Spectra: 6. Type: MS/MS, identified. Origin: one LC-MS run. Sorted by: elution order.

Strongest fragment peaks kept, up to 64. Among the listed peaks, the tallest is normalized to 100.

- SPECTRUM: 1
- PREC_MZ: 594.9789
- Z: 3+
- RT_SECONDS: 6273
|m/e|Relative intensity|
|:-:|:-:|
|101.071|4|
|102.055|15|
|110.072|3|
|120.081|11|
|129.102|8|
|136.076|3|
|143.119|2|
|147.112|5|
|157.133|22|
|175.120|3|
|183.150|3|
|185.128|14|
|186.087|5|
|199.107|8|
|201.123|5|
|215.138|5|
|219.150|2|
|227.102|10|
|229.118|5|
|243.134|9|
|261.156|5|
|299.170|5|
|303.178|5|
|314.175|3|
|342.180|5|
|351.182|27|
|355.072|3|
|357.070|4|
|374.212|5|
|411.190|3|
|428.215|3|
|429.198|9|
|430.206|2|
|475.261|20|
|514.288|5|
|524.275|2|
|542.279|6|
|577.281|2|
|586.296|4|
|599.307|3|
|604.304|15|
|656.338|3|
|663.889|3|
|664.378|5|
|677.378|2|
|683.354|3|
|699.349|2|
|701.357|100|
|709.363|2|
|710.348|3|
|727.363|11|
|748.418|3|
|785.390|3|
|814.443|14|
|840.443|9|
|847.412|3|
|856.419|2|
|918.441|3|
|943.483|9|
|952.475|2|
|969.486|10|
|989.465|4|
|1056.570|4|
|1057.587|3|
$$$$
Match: ALEDIGQLELPETAAGR
Confidence: near certain, 99%
PTMs: none
Precursor mass error: -0.6 ppm
Matched intensity: 80%
Marked peaks: 175.120: y1, 303.178: y3, 374.212: y4, 475.261: y5, 604.304: y6, 701.357: y7, 351.182: y7++, 814.443: y8, 943.483: y9, 1056.570: y10, 185.128: b2, 314.175: b3, 429.198: b4, 542.279: b5, 599.307: b6, 727.363: b7, 840.443: b8, 969.486: b9, 586.296: y6-H2O, 683.354: y7-H2O, 342.180: y7-H2O++, 411.190: b4-H2O, 524.275: b5-H2O, 952.475: b9-NH3, 157.133: a2, 514.288: a5, 186.087: internal GQ, 199.107: internal PE-CO, 201.123: internal DI-CO, 215.138: internal LE-CO, 227.102: internal PE, 229.118: internal DI, 243.134: internal LE, 299.170: internal IGQ, 428.215: internal GQLE, 101.071: Imm-Q, 102.055: Imm-E

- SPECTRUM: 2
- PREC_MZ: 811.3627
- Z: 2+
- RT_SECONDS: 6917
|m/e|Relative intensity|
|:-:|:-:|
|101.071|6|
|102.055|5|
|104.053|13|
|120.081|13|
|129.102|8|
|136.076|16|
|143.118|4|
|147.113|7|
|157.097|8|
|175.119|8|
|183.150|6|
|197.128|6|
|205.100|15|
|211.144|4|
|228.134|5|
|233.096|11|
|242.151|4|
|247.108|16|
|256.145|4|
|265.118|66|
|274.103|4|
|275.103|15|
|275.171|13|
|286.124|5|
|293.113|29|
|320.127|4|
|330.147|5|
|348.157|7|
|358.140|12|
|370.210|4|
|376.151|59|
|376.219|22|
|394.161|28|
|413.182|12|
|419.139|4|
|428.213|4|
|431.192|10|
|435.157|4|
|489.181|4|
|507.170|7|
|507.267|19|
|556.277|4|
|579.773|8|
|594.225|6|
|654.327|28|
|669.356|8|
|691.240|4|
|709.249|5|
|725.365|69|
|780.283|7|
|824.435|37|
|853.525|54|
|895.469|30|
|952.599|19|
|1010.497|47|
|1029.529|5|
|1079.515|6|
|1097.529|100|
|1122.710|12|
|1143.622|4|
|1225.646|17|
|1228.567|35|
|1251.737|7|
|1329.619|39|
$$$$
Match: EYTMSDAVAFMTGAK
Confidence: near certain, 99%
PTMs: none
Precursor mass error: -3.4 ppm
Matched intensity: 71%
Marked peaks: 147.113: y1, 275.171: y3, 376.219: y4, 654.327: y6, 725.365: y7, 824.435: y8, 895.469: y9, 1010.497: y10, 1097.529: y11, 1228.567: y12, 1329.619: y13, 293.113: b2, 394.161: b3, 129.102: y1-H2O, 1079.515: y11-H2O, 275.103: b2-H2O, 376.151: b3-H2O, 594.225: b5-H2O, 709.249: b6-H2O, 780.283: b7-H2O, 102.055: a1, 265.118: a2, 205.100: internal TM-CO, 233.096: internal TM, 242.151: internal AVA, 274.103: internal SDA, 320.127: internal TMS, 435.157: internal TMSD, 104.053: Imm-M, 120.081: Imm-F, 136.076: Imm-Y

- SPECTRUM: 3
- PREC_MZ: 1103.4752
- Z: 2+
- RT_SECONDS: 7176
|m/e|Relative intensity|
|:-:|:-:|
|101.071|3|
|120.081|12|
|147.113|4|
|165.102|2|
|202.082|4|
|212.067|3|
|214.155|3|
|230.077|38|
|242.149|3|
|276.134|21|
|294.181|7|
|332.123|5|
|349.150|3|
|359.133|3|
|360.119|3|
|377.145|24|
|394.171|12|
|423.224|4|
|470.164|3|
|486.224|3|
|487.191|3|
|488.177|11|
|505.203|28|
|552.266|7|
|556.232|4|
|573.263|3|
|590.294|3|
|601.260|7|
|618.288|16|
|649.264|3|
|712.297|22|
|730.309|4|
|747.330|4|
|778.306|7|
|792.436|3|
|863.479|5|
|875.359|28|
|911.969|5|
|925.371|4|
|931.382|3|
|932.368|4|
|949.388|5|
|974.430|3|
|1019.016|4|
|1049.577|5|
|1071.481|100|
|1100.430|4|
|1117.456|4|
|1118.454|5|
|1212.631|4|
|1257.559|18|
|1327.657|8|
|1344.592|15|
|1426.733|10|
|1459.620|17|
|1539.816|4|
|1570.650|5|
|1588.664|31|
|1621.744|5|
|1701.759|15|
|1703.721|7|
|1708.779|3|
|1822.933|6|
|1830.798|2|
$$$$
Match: DNFQIEDSWPVYC[+57.0215]EEFK
Confidence: near certain, 99%
PTMs: carbamidomethylation on C13
Precursor mass error: -0.1 ppm
Matched intensity: 82%
Marked peaks: 147.113: y1, 294.181: y2, 423.224: y3, 552.266: y4, 712.297: y5, 875.359: y6, 974.430: y7, 1071.481: y8, 1257.559: y9, 1344.592: y10, 1459.620: y11, 730.309: y11++, 1588.664: y12, 1701.759: y13, 230.077: b2, 377.145: b3, 505.203: b4, 618.288: b5, 747.330: b6, 949.388: b8, 1570.650: y12-H2O, 212.067: b2-H2O, 359.133: b3-H2O, 360.119: b3-NH3, 487.191: b4-H2O, 488.177: b4-NH3, 601.260: b5-NH3, 931.382: b8-H2O, 932.368: b8-NH3, 1117.456: b9-H2O, 202.082: a2, 349.150: a3, 590.294: a5, 214.155: internal QI-CO, 242.149: internal QI, 276.134: internal FQ, 649.264: internal PVYC[+57.0215]E, 778.306: internal PVYC[+57.0215]EE, 101.071: Imm-Q, 120.081: Imm-F, 1118.454: b9-H2O iso1

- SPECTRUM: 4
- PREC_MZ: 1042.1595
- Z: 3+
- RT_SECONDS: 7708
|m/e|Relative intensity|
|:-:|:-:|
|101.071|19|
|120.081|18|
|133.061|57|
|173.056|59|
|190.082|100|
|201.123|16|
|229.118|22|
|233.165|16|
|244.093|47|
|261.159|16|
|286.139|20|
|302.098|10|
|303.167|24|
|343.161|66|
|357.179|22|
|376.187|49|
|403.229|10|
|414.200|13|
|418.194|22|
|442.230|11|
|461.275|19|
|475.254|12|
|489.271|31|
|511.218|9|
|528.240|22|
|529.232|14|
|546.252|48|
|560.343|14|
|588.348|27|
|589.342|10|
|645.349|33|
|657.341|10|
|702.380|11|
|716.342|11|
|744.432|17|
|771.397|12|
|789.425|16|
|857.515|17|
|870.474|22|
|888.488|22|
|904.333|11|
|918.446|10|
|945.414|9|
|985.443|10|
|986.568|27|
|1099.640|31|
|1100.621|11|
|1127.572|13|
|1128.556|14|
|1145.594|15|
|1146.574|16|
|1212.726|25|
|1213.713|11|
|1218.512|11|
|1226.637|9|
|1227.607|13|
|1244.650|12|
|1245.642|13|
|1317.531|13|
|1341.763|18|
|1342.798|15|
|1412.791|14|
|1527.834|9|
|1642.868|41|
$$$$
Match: FLDIVNSVSSTVSGVADDANDTSNAVQDLGN
Confidence: very likely, 90%
PTMs: none
Precursor mass error: +2.8 ppm
Matched intensity: 57%
Marked peaks: 133.061: y1, 190.082: y2, 303.167: y3, 418.194: y4, 546.252: y5, 261.159: b2, 376.187: b3, 489.271: b4, 702.380: b6, 888.488: b8, 173.056: y2-NH3, 286.139: y3-NH3, 528.240: y5-H2O, 771.397: b7-H2O, 870.474: b8-H2O, 1145.594: b11-H2O, 1146.574: b11-NH3, 1244.650: b12-H2O, 1245.642: b12-NH3, 233.165: a2, 461.275: a4, 201.123: internal TV, 229.118: internal LD, 244.093: internal QD, 302.098: internal ADD, 357.179: internal QDL, 414.200: internal AVQD, 101.071: Imm-Q, 120.081: Imm-F
Likely interfering peptide: VDQVDDAELLELVELEVR, 2+, precursor 1042.54. Ions: 343.161: b3, 403.229: y3, 442.230: b4, 857.515: y7, 985.443: b9, 1099.640: y9, 1212.726: y10, 1341.763: y11, 1527.834: y13

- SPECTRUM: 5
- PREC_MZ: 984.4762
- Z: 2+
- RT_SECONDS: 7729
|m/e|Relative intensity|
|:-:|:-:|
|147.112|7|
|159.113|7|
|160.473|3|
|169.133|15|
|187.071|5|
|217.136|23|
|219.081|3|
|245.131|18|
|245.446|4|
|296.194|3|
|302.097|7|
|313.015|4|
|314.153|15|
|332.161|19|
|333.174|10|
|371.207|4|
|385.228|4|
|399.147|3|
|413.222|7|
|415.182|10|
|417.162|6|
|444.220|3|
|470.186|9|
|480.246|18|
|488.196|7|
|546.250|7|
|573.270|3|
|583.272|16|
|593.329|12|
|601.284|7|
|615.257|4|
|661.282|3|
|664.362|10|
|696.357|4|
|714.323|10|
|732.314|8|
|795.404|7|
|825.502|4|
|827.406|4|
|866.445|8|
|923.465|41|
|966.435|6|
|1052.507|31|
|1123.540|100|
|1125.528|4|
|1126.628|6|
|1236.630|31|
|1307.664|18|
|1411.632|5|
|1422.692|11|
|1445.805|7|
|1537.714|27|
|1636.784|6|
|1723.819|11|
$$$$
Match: LMSVDDAIAEGAMALFGEK
Confidence: near certain, 99%
PTMs: none
Precursor mass error: -0.1 ppm
Matched intensity: 79%
Marked peaks: 147.112: y1, 333.174: y3, 480.246: y4, 593.329: y5, 664.362: y6, 795.404: y7, 866.445: y8, 923.465: y9, 1052.507: y10, 1123.540: y11, 1236.630: y12, 1307.664: y13, 1422.692: y14, 1537.714: y15, 1636.784: y16, 1723.819: y17, 245.131: b2, 332.161: b3, 546.250: b5, 661.282: b6, 732.314: b7, 314.153: b3-H2O, 413.222: b4-H2O, 714.323: b7-H2O, 827.406: b8-H2O, 217.136: a2, 187.071: internal DA, 219.081: internal MS, 302.097: internal DDA, 415.182: internal DDAI, 417.162: internal SVDD

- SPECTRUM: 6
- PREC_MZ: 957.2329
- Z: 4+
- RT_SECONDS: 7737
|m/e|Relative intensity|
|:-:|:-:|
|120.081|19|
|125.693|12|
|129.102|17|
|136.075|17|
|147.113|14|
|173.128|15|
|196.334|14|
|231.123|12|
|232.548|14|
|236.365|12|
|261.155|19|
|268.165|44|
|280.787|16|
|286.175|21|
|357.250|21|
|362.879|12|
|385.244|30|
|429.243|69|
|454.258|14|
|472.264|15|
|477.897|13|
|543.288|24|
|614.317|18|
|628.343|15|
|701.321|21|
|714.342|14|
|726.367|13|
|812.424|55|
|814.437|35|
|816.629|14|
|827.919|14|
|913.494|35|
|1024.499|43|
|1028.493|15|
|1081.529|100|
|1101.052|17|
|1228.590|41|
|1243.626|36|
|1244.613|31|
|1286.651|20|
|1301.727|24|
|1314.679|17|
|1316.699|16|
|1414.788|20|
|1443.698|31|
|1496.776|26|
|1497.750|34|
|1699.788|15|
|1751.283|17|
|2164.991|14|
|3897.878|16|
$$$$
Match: ATLVSGDGIVSNELASIAGDAVAGTLNTFGPDPTANPANK
Confidence: very likely, 90%
PTMs: none
Precursor mass error: -1.1 ppm
Matched intensity: 62%
Marked peaks: 147.113: y1, 261.155: y2, 429.243: y4, 543.288: y5, 614.317: y6, 812.424: y8, 1024.499: y10, 1081.529: y11, 1228.590: y12, 1443.698: y14, 286.175: b3, 385.244: b4, 814.437: b9, 913.494: b10, 1243.626: b13, 129.102: y1-H2O, 268.165: b3-H2O, 454.258: b5-H2O, 1496.776: b16-H2O, 1497.750: b16-NH3, 357.250: a4, 120.081: Imm-F

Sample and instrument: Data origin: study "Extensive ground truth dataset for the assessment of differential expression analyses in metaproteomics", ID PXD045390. The digestion used trypsin. Mass spectrometer Orbitrap Exploris 480, fragmentation HCD.